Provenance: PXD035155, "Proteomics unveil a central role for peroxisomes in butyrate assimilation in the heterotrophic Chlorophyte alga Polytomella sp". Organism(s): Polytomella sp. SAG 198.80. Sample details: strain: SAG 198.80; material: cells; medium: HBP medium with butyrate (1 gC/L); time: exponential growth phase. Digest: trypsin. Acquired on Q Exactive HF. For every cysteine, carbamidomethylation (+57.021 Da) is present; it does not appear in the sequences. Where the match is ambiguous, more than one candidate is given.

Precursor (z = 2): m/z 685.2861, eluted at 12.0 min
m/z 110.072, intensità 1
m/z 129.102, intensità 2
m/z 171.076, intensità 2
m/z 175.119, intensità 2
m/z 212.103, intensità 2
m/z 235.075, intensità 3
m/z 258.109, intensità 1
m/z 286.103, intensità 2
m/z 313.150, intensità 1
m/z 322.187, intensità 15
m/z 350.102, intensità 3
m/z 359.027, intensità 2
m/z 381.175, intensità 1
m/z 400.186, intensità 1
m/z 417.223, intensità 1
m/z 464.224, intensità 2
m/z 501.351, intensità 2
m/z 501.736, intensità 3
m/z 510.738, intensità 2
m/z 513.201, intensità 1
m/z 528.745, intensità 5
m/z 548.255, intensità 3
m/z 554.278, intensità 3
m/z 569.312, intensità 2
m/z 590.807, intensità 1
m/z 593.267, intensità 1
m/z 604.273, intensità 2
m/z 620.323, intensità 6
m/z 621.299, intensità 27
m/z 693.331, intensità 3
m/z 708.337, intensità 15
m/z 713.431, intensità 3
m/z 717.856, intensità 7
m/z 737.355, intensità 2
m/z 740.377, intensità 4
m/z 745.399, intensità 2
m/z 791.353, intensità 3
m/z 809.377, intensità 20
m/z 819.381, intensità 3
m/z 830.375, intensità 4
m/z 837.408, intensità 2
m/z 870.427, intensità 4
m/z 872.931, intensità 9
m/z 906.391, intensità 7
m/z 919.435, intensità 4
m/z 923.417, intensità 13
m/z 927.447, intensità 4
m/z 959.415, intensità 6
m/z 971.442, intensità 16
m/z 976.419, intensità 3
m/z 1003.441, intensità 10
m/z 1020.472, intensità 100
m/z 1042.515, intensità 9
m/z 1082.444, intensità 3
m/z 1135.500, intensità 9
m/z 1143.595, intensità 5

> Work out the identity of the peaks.
  175.119 y1
  322.187 y2
  621.299 y5
  708.337 y6
  809.377 y7
  923.417 y8
  1020.472 y9
  510.738 y9^2+
  1135.500 y10
  235.075 b2
  350.102 b3
  604.273 y5-NH3
  906.391 y8-NH3
  1003.441 y9-NH3
  501.736 y9-H2O^2+
  171.076 b2-CH4SO
  286.103 b3-CH4SO
  212.103 int PN
  313.150 int PNT
  400.186 int PNTS

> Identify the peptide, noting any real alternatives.
M(ox)SDPNTSPSDFR, secure, 99%

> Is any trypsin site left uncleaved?
No, none.